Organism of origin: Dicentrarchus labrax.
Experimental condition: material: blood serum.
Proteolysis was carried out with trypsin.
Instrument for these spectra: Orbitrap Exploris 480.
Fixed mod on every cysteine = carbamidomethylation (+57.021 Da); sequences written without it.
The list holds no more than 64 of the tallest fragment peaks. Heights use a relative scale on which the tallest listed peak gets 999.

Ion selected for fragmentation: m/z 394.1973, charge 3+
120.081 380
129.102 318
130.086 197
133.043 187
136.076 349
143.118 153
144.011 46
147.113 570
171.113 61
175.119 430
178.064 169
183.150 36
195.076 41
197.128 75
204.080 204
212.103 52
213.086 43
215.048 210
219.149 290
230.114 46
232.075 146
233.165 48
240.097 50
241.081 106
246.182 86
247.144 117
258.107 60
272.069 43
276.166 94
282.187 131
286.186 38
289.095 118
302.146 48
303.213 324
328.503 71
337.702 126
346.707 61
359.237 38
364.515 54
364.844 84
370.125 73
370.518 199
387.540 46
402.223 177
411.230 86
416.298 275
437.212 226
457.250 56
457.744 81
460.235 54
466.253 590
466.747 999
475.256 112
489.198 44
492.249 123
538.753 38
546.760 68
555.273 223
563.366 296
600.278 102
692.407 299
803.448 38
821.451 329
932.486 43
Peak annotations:
175.119 y(1)
303.213 y(2)
416.298 y(3)
563.366 y(4)
282.187 y(4)^2
692.407 y(5)
346.707 y(5)^2
821.451 y(6)
411.230 y(6)^2
475.256 y(7)^2
555.273 y(8)^2
370.518 y(8)^3
232.075 b(2)
286.186 y(2)-17
337.702 y(5)-18^2
803.448 y(6)-18
402.223 y(6)-18^2
932.486 y(7)-17
466.253 y(7)-18^2
466.747 y(7)-17^2
546.760 y(8)-17^2
204.080 a(2)
230.114 int. QE-28
240.097 int. QE-18
258.107 int. QE
289.095 int. CQ
120.081 immonium F
133.043 immonium C(cam)
Rank 1: ACQEEFIKR
How sure: near certain, 99%
Close rivals: none
Theoretical neutral mass: 1179.5706 Da | Mass error: -0.5 ppm | Share of listed intensity explained: 59% | Cleavages seen: 8 of 8 | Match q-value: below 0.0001 | Observed mass: 1179.570 Da | Residues whose order the peaks leave open: none